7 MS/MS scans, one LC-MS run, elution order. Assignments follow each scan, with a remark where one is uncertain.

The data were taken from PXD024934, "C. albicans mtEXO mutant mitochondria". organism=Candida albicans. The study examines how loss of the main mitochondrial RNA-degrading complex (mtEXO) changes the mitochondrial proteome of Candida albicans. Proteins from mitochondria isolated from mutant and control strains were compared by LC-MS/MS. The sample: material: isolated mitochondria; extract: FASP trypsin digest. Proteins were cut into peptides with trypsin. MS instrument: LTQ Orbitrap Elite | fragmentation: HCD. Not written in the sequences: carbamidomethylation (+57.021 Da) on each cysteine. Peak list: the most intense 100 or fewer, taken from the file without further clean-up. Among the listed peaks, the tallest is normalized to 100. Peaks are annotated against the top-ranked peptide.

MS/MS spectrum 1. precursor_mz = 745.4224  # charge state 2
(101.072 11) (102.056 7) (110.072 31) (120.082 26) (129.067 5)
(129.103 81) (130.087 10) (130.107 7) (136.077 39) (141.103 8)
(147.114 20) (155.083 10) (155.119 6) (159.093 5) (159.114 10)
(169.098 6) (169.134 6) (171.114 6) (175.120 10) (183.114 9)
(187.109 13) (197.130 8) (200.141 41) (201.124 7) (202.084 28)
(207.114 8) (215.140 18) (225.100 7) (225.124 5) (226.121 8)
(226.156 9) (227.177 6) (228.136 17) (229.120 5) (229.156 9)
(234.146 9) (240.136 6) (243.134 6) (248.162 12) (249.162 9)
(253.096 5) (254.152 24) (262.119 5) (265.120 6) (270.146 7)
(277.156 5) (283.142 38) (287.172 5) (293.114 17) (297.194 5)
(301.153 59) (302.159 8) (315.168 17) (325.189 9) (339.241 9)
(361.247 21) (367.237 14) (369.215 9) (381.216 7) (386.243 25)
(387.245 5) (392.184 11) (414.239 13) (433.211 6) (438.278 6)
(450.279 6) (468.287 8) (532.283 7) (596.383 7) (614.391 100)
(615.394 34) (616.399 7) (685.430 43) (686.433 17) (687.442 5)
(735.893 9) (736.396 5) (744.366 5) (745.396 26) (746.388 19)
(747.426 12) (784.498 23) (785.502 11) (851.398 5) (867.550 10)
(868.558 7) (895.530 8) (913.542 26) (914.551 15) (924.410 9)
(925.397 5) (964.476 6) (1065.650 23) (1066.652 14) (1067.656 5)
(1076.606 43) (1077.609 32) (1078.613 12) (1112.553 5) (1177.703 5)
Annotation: 102.056 is imm E, 129.103 is y1-H2O+, 130.087 is y1-NH3+, 130.107 is y1-H2O+ isotope, 136.077 is imm Y, 147.114 is y1+, 159.114 is a2+, 169.098 is b2-H2O+, 187.109 is b2+, 226.121 is int APG, 248.162 is y2+, 254.152 is int PGV, 283.142 is b3-H2O+, 301.153 is b3+, 302.159 is b3+ isotope, 315.168 is int SNI, 325.189 is int VAPG, 361.247 is y3+, 367.237 is int PGVL, 386.243 is a4+, 387.245 is a4+ isotope, 392.184 is int YEV, 414.239 is b4+, 468.287 is int PGVLT, 596.383 is y6-H2O+, 614.391 is y6+, 615.394 is y6+ isotope, 616.399 is y6+ 2nd isotope, 685.430 is y7+, 686.433 is y7+ isotope, 687.442 is y7+ 2nd isotope, 784.498 is y8+, 785.502 is y8+ isotope, 895.530 is y9-H2O+, 913.542 is y9+, 914.551 is y9+ isotope, 1076.606 is y10+, 1077.609 is y10+ isotope, 1078.613 is y10+ 2nd isotope
Best hit: VSNIYEVAPGVLTK 99%
Modified residues: none | Bonds covered: 10 of 13 | Source protein: Citrate synthase (CIT1, A0A1D8PSH3) | Observed mass: 1488.830 Da | Specificity: one end was not made by the enzyme

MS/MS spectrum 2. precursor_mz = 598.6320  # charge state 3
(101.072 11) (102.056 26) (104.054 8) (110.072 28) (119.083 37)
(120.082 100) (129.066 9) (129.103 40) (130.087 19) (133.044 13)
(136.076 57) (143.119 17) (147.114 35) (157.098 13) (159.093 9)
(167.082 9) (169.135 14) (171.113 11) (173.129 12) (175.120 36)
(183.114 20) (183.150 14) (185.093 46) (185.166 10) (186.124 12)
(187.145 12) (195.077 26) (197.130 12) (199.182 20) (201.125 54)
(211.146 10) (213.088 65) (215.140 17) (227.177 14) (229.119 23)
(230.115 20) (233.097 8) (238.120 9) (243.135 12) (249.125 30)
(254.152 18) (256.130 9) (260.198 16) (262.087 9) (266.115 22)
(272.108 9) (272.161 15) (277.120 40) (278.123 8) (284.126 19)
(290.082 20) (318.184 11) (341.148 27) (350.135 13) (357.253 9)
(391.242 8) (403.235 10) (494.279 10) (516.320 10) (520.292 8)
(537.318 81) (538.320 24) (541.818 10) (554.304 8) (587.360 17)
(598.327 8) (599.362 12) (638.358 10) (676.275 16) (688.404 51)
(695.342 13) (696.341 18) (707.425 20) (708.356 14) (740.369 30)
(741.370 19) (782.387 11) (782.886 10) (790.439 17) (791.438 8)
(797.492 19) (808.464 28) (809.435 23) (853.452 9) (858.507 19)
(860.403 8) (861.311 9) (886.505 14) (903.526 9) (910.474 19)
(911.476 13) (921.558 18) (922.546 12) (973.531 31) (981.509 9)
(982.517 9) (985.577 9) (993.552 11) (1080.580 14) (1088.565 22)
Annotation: 101.072 is imm Q, 102.056 is imm E, 129.103 is y1-H2O+, 130.087 is y1-NH3+, 133.044 is imm C(cam), 147.114 is y1+, 213.088 is b2-NH3+, 230.115 is b2+, 782.387 is y13++, 782.886 is y13++ isotope, 790.439 is y7+, 791.438 is y7+ isotope, 886.505 is y8-NH3+, 903.526 is y8+
Best hit: TQCELEELGKELSEK with an M+1 precursor 75%
Observed mass: 1792.874 Da (M+1 peak)

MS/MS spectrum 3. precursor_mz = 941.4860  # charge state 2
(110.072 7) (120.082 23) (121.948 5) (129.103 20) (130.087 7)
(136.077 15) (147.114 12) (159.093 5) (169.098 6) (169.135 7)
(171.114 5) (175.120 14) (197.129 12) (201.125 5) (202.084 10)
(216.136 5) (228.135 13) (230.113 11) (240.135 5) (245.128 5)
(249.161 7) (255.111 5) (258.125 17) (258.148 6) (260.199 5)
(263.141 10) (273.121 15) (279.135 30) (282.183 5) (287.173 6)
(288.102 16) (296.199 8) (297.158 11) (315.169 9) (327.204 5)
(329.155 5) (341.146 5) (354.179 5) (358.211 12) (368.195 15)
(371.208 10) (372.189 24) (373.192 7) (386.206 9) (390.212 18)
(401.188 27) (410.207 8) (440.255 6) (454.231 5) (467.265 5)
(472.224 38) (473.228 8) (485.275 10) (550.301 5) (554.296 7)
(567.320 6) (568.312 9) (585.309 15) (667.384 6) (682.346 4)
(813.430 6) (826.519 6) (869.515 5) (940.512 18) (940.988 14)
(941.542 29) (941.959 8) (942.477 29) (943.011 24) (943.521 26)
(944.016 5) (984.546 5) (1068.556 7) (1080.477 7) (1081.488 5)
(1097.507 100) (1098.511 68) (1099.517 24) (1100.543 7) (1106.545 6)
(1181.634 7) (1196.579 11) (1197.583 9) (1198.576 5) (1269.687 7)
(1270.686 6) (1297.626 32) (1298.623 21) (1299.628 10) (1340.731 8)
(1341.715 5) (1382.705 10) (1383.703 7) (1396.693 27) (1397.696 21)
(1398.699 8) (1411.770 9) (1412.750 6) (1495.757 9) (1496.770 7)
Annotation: 120.082 is imm F, 136.077 is imm Y, 175.120 is y1+, 228.135 is b2+, 240.135 is int SAV-H2O, 255.111 is int NSA-H2O, 258.148 is int SAV, 273.121 is int NSA, 287.173 is a3+, 297.158 is b3-H2O+, 315.169 is b3+, 358.211 is a4+, 368.195 is b4-H2O+, 372.189 is int NSAV, 373.192 is int NSAV isotope, 386.206 is b4+, 390.212 is y3+, 467.265 is b5-H2O+, 485.275 is b5+, 567.320 is b6-NH3+, 667.384 is b7-H2O+, 940.988 is precursor++, 1080.477 is y9-NH3+, 1081.488 is y9-NH3+ isotope, 1097.507 is y9+, 1098.511 is y9+ isotope, 1099.517 is y9+ 2nd isotope, 1196.579 is y10+, 1197.583 is y10+ isotope, 1198.576 is y10+ 2nd isotope, 1297.626 is y11+, 1298.623 is y11+ isotope, 1299.628 is y11+ 2nd isotope, 1396.693 is y12+, 1397.696 is y12+ isotope, 1398.699 is y12+ 2nd isotope, 1495.757 is y13+, 1496.770 is y13+ isotope
Best hit: INSAVVTVPAYFNDSQR with an M+1 precursor 99%
Modified residues: none | Bonds covered: 9 of 16 | Source protein: Hsp70 family ATPase (SSQ1, A0A1D8PRH1) | Observed mass: 1880.957 Da (M+1 peak)

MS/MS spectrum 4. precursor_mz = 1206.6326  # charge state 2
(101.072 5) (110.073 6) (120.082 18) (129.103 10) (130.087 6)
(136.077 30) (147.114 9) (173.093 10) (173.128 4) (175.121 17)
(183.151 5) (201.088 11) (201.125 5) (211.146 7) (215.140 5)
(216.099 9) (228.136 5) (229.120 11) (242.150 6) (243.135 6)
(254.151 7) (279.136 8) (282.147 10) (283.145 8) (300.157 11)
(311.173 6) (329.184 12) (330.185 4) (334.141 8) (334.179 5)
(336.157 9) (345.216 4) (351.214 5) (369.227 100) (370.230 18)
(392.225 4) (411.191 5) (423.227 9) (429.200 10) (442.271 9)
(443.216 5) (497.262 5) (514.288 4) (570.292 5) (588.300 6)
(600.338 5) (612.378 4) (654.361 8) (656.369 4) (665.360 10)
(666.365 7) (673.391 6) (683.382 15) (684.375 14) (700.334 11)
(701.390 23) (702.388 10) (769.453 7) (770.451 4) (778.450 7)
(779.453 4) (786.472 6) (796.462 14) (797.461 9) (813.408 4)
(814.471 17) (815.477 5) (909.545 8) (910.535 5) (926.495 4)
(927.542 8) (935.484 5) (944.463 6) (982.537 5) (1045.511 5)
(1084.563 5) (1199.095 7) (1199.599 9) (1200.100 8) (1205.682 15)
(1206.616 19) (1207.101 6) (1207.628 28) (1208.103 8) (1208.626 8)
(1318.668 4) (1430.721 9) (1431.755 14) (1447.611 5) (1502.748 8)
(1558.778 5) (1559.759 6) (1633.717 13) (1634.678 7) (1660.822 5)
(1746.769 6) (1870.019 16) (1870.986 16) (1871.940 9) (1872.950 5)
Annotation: 101.072 is imm Q, 136.077 is imm Y, 173.093 is a2+, 175.121 is y1+, 201.088 is b2+, 282.147 is b3-H2O+, 300.157 is b3+, 311.173 is int SQI-H2O, 329.184 is int SQI, 330.185 is int SQI isotope, 351.214 is y3-H2O+, 369.227 is y3+, 370.230 is y3+ isotope, 411.191 is b4-H2O+, 423.227 is int IDPP, 429.200 is b4+, 654.361 is y6+, 926.495 is y17-H2O++, 982.537 is y9+
Best hit: EAVELPLTQGDLYSQIGIDPPR with an M+1 precursor 60%; alternatively EAVELPLTQ[Deamidated]GDLYSQIGIDPPR 30%
Deamidation and a 13C precursor both add about 1 Da.
Source protein: 26S proteasome regulatory subunit 6B homolog (PR26, Q5A0L8) | Observed mass: 2411.251 Da (M+1 peak)

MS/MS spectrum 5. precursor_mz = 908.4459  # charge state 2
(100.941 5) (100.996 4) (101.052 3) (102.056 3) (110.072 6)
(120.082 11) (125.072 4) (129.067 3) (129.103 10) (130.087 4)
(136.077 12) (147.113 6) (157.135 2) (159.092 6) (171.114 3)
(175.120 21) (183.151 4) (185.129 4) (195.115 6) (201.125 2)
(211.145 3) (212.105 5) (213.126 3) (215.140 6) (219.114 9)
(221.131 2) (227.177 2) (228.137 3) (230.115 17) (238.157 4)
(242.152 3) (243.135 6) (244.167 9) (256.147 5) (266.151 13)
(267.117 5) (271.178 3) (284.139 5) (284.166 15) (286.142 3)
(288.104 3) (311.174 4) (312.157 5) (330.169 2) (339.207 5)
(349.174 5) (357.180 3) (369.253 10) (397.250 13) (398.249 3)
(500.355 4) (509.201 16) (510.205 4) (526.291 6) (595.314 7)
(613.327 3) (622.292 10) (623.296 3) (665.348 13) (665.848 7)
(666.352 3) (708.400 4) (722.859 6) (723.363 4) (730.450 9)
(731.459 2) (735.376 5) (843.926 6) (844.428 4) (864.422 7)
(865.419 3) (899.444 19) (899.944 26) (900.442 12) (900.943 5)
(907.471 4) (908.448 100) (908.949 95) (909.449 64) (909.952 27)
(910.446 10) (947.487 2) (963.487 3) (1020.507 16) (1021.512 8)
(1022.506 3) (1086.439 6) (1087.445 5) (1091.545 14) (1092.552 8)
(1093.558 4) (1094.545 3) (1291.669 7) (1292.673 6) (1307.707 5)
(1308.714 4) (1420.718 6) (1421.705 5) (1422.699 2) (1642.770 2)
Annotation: 102.056 is a1+, 120.082 is imm F, 175.120 is y1+, 215.140 is a2+, 243.135 is b2+, 271.178 is y2-NH3+, 312.157 is int TEV-H2O, 330.169 is int TEV, 500.355 is y4+, 730.450 is y6+, 731.459 is y6+ isotope, 843.926 is y14++, 844.428 is y14++ isotope, 899.444 is precursor-H2O++, 899.944 is precursor-NH3++, 900.442 is precursor-NH3++ isotope, 900.943 is precursor-NH3++ 2nd isotope, 908.448 is precursor++, 908.949 is precursor++ isotope, 909.449 is precursor++ 2nd isotope, 909.952 is precursor++ 3rd isotope, 1086.439 is b9+, 1087.445 is b9+ isotope, 1307.707 is y11+, 1308.714 is y11+ isotope
Best hit: ELEDFAFPDTEVILR plus a sodium ion in place of a proton (+21.982 Da), site not determined 90%
Source protein: Pyruvate dehydrogenase E1 component subunit beta (PDB1, Q5A5V6) | Observed mass: 1814.877 Da

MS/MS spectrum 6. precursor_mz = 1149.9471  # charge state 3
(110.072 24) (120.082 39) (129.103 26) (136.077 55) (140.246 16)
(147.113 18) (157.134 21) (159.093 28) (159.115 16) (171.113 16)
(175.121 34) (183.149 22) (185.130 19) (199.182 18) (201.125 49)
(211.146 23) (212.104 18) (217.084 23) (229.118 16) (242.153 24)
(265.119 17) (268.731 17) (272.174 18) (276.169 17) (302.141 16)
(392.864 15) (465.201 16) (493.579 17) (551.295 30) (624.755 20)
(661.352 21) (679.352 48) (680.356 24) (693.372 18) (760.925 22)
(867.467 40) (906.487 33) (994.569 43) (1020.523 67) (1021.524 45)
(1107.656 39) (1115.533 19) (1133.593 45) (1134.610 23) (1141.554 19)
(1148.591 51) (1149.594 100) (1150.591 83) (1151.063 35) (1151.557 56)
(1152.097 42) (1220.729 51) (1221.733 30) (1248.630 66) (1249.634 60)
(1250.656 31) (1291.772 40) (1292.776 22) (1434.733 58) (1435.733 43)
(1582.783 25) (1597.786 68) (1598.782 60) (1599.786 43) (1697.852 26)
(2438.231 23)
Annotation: 120.082 is imm F, 136.077 is imm Y, 157.134 is int LA-CO, 175.121 is y1+, 183.149 is int PL-CO, 185.130 is int LA, 201.125 is int TV, 211.146 is int PL, 217.084 is b2+, 229.118 is int DI, 276.169 is y2+, 465.201 is int YSVD, 551.295 is y4+, 661.352 is y5-H2O+, 679.352 is y5+, 680.356 is y5+ isotope, 760.925 is b15++, 906.487 is y7+, 994.569 is b10+, 1020.523 is y8+, 1021.524 is y8+ isotope, 1107.656 is b11+, 1133.593 is y9+, 1220.729 is b12+, 1221.733 is b12+ isotope, 1248.630 is y10+, 1249.634 is y10+ isotope, 1291.772 is b13+, 1292.776 is b13+ isotope, 1434.733 is y12+, 1435.733 is y12+ isotope, 1597.786 is y13+, 1598.782 is y13+ isotope, 1599.786 is y13+ 2nd isotope
Best hit: SEIVGRPLAALLANDGATVYSVDINNIQQFTR with an M+2 precursor 98%
Modified residues: none | Bonds covered: 16 of 31 | Source protein: Methylenetetrahydrofolate dehydrogenase [NAD(+)] (CAALFM_C404720WA, A0A1D8PM44) | Observed mass: 3446.819 Da (M+2 peak)

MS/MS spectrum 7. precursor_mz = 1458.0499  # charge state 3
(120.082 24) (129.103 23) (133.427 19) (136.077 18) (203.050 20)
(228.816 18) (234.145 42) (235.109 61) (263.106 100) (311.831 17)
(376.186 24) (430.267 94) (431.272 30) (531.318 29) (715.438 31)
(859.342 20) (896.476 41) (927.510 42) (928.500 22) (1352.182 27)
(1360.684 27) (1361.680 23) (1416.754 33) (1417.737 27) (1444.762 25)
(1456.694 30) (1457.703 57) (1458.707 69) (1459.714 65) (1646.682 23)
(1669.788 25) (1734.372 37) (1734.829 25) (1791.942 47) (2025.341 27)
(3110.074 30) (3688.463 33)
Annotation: 120.082 is imm F, 129.103 is y1-H2O+, 136.077 is imm Y, 234.145 is y2+, 235.109 is a2+, 263.106 is b2+, 376.186 is b3+, 430.267 is y4+, 431.272 is y4+ isotope, 531.318 is y5+, 715.438 is y7+, 896.476 is y17++, 927.510 is y9+, 1416.754 is y26++, 1444.762 is y14+, 1791.942 is y17+
Best hit: DFLSADEGAEYDQVIEIDLNTLEPHIN[Deamidated]GPFTPDLATPVSK 60%
Observed mass: 4371.128 Da